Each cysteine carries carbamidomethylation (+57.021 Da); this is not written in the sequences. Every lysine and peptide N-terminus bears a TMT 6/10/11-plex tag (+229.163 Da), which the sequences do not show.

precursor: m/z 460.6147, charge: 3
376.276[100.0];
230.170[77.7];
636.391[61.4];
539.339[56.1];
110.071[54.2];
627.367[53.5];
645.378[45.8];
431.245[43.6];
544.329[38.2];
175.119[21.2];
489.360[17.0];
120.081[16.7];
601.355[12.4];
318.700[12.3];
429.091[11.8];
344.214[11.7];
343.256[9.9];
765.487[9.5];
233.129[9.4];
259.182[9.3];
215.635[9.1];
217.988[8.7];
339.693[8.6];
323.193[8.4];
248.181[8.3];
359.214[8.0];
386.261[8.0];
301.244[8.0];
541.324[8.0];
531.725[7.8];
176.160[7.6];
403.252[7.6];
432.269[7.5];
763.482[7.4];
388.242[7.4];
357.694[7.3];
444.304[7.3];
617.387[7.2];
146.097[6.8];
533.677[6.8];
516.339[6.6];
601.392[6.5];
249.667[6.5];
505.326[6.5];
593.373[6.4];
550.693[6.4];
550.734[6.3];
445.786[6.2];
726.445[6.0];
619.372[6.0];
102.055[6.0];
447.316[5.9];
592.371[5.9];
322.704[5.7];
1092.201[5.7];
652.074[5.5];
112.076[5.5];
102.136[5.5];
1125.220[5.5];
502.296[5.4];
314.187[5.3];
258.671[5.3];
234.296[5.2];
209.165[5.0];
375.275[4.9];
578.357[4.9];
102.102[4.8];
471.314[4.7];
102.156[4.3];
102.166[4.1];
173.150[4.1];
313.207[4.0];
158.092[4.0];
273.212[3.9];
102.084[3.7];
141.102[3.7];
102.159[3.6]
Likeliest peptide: NSITVPYK
Confidence: firm, 99%
Elemental formula: C58[13C]8H108N12[15N]2O17 | Error: -0.2 ppm | Bond coverage: 7 of 7 | Observed mass: 1378.822 Da | Order taken from the database: none
Labelled peaks:
  230.170 tag ion
  318.700 y3²⁺
  344.214 b1
  376.276 y1
  403.252 a2
  431.245 b2
  516.339 a3
  539.339 y2
  544.329 b3
  617.387 a4
  627.367 b4-H2O
  636.391 y3
  645.378 b4

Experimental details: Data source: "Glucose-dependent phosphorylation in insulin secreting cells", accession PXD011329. The origin of the sample is Rattus norvegicus. Sample conditions: strain: INS-1E; material: cell lysate; medium: Krebs-Ringer bicarbonate HEPES buffer; multiplexed conditions: high glucose 16.7 mM and low glucose 2.5 mM at 5, 30 and 60 min. For digestion, trypsin was used. Instrument | LTQ Orbitrap Elite.